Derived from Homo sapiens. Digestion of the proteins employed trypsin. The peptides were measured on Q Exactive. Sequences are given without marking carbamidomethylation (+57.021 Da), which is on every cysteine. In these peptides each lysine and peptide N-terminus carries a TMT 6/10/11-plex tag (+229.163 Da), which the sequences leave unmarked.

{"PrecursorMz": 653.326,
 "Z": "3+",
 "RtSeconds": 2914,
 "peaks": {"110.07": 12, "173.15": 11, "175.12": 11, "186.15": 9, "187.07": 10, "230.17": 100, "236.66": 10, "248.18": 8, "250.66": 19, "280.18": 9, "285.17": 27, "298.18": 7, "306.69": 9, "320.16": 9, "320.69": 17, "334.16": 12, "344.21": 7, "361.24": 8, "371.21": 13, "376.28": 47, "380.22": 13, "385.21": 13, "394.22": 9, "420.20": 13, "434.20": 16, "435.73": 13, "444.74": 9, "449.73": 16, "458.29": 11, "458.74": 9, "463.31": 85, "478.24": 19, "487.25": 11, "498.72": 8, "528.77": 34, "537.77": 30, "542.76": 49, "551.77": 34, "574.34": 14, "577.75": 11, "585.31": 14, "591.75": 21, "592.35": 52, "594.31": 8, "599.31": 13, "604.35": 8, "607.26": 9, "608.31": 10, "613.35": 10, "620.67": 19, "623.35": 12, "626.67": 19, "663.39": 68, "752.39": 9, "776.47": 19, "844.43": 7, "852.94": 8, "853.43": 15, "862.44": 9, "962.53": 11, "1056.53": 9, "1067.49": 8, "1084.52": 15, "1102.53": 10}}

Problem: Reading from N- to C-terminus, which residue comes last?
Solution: Lysine (K).

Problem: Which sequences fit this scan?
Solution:
#1 NRS(ph)AEEGELAESK, probability 99%

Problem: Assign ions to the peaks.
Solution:
m/z 376.28: y1
m/z 463.31: y2
m/z 592.35: y3
m/z 663.39: y4
m/z 776.47: y5
m/z 962.53: y7
m/z 344.21: b1
m/z 250.66: b2++
m/z 334.16: b3++
m/z 434.20: b5++
m/z 498.72: b6++
m/z 591.75: b8++
m/z 574.34: y3-H2O
m/z 285.17: b3-H3PO4++
m/z 320.69: b4-H3PO4++
m/z 385.21: b5-H3PO4++
m/z 449.73: b6-H3PO4++
m/z 478.24: b7-H3PO4++
m/z 1084.52: b8-H3PO4
m/z 542.76: b8-H3PO4++
m/z 599.31: b9-H3PO4++
m/z 620.67: precursor-H3PO4+++
m/z 187.07: EG internal
m/z 230.17: cleaved tag

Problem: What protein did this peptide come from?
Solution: 182 kDa tankyrase-1-binding protein (TNKS1BP1, Q9C0C2), residues 1664 to 1676.

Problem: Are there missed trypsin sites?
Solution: 1, located after R2.